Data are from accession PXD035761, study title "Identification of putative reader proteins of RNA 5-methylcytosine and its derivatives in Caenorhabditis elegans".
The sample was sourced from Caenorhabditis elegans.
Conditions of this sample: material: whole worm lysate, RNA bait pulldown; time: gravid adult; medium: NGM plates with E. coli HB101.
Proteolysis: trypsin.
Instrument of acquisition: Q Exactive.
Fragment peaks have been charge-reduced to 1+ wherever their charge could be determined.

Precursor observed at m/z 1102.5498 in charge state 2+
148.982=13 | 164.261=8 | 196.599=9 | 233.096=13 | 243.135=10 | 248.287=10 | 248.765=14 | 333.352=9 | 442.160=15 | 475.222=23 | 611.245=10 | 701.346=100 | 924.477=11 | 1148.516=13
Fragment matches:
y6: 701.346
y10: 1148.516
b2: 233.096
b4: 475.222
internal LE: 243.135
internal PNDD: 442.160
Top candidate: TMLELLNQLDGFQPNDDIK [0.60]; else other [0.40]